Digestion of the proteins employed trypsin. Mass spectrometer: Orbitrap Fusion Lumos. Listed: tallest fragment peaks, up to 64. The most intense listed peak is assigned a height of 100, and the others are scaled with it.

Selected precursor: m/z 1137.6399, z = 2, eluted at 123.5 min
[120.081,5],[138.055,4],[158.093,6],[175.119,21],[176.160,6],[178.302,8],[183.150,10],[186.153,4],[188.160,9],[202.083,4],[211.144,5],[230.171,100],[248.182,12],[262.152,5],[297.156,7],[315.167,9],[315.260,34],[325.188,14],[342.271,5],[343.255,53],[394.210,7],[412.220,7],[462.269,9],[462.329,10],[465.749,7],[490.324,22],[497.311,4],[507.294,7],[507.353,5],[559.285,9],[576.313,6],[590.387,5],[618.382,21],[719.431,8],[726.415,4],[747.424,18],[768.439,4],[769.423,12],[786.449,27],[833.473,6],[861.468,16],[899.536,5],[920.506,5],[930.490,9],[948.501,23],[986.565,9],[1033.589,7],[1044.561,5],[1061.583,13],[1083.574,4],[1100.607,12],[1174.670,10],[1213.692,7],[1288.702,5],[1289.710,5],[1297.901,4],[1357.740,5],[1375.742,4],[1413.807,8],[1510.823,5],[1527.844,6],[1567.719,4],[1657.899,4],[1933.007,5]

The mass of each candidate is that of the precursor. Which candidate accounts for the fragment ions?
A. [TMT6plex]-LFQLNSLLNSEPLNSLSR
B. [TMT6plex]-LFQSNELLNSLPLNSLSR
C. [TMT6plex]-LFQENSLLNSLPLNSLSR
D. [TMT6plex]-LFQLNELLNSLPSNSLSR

C
Match counts for b and y ions: 8 for A, 17 for B, 21 for C and 7 for D.

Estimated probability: 99%
Assignments:
y1 175.119
y2 262.152
y4 462.269
y5 576.313
y7 786.449
y8 899.536
y9 986.565
y10 1100.607
y11 1213.692
y13 1413.807
y14 1527.844
b1 343.255
b2 490.324
b3 618.382
b4 747.424
b5 861.468
b6 948.501
b7 1061.583
b8 1174.670
b9 1288.702
b10 1375.742
y1-NH3 158.093
y5-NH3 559.285
y7-H2O 768.439
y7-NH3 769.423
y10-NH3 1083.574
y14-NH3 1510.823
b6-H2O 930.490
b7-NH3 1044.561
b10-H2O 1357.740
a1 315.260
a2 462.329
a3 590.387
a4 719.431
a5 833.473
a6 920.506
a7 1033.589
internal LP-CO 183.150
internal NS 202.083
internal LP 211.144
internal NSL-H2O 297.156
internal NSL 315.167
internal PLN 325.188
internal NSLP 412.220
immonium F 120.081
intact tag 230.171
b9 isotope 1289.710